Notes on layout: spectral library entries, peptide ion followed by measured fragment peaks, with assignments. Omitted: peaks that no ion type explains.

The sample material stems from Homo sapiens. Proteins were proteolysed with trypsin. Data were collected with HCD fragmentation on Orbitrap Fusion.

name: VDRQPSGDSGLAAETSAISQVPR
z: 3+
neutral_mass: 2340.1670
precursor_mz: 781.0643
MZ: [272.171, 586.329, 857.482, 699.412, 958.531, 770.449, 1087.569, 618.799, 1183.569, 592.288, 733.847, 1158.600, 775.383, 175.119, 371.239, 1112.528]
rel: [100, 83, 81, 73, 66, 57, 51, 45, 42, 41, 36, 32, 31, 31, 30, 28]
ann: ["y2", "y5", "y8", "y6", "y9", "y7", "y10", "b13-H2O++", "b12", "b12++", "b15-H2O++", "y11", "parent-NH3+++", "y1", "y3", "b11"]
P(correct): 99%

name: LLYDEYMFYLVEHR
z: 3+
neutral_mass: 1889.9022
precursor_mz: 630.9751
MZ: [199.180, 816.433, 963.501, 136.075, 832.870, 1094.541, 653.371, 120.080, 540.288, 227.175, 441.219, 751.339, 312.177, 1257.606, 175.118]
rel: [100, 71, 67, 60, 56, 54, 46, 33, 32, 32, 27, 23, 22, 21, 20]
ann: ["a2", "y6", "y7", "Imm-Y", "y12++", "y8", "y5", "Imm-F", "y4", "b2", "y3", "y11++", "y2", "y9", "y1"]
P(correct): 99%

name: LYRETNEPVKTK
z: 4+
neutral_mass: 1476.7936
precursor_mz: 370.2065
MZ: [572.375, 129.102, 286.691, 136.075, 376.255, 248.160, 475.323, 550.261, 147.112, 130.086, 455.576, 683.406, 230.149, 325.223, 342.207, 501.239, 449.213, 426.271, 249.160, 554.367, 777.387, 387.198, 358.244, 277.686, 457.312]
rel: [100, 85, 47, 45, 40, 32, 29, 25, 21, 18, 17, 15, 15, 14, 14, 13, 11, 9, 9, 9, 8, 8, 8, 8, 6]
ann: ["y5", "y1-H2O", "y5++", "Imm-Y", "y3", "y2", "y4", "int YRET", "y1", "y1-NH3", "y11+++", "y6-H2O", "y2-H2O", "int PVK", "y6-H2O++", "int RETN", "int YRE", "int PVKT", "a2", "y5-H2O", "b6", "int RET", "y3-H2O", "y5-H2O++", "y4-H2O"]
P(correct): 99%

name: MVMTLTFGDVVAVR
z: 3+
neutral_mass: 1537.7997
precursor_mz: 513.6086
MZ: [444.292, 120.080, 715.408, 345.223, 543.361, 658.386, 203.121, 862.475, 175.118, 231.115, 963.524, 445.193, 463.204, 320.123, 659.324, 558.275, 677.334, 197.128, 274.187, 215.138, 996.449, 187.144, 233.095, 362.155, 806.387, 205.097, 576.288, 171.112, 215.084, 548.289, 1177.651, 314.152, 332.163, 445.245]
rel: [100, 68, 65, 53, 31, 29, 28, 24, 20, 15, 14, 13, 12, 12, 12, 11, 9, 8, 7, 7, 7, 6, 6, 6, 6, 6, 5, 5, 4, 4, 4, 4, 4, 4]
ann: ["y4", "Imm-F", "y7", "y3", "y5", "y6", "a2", "y8", "y1", "b2", "y9", "b4-H2O", "b4", "int FGD", "b6-H2O", "b5-H2O", "b6", "int TL-H2O", "y2", "int TL", "b9", "int TL-CO", "int MT", "b3", "b7-H2O", "int FG", "b5", "int VA", "int MT-H2O", "a5", "y11", "int VMT-H2O", "int VMT", "int VMTL"]
P(correct): 99%